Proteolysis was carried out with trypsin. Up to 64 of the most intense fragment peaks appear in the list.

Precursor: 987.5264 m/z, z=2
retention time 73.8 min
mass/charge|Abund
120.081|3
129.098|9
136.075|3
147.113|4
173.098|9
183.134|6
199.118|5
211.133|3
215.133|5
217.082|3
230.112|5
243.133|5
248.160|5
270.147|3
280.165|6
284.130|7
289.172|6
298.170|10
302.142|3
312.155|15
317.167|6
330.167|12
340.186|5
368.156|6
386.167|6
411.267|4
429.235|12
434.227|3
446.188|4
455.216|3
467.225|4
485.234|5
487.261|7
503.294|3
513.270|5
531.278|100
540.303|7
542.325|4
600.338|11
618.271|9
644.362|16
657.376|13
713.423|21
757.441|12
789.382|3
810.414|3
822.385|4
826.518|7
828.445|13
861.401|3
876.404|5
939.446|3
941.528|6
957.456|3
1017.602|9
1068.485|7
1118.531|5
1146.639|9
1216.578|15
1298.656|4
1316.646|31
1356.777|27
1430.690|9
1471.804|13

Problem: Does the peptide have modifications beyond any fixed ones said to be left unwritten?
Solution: Negative.

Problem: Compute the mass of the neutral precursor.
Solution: Computed: 1973.038 Da. Method: (m/z − 1.00728) × 2.

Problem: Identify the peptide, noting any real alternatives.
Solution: TAGSSVDPIEFILIPGETK, probability 99%

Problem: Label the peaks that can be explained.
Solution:
120.081 → immonium F
147.113 → y1
230.112 → b3
243.133 → internal IE
248.160 → y2
312.155 → internal VDP
340.186 → internal PIE
386.167 → b5-H2O
434.227 → y4
455.216 → internal DPIE
485.234 → b6-H2O
513.270 → y5-H2O
531.278 → y5
600.338 → internal PIEFI
618.271 → b7
644.362 → y6
713.423 → internal PIEFIL
757.441 → y7
939.446 → b10-H2O
957.456 → b10
1017.602 → y9
1146.639 → y10
1356.777 → y12
1471.804 → y13

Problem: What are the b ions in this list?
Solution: b3, b7 and b10.

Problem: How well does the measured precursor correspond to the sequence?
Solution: Calc. m/z 987.5251, error +1.3 ppm.

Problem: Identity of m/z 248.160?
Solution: At m/z 248.160: y2, corresponding to the last 2 residues (TK), charge 1+.

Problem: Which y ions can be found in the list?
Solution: y1, y2, y4, y5, y6, y7, y9, y10, y12 and y13.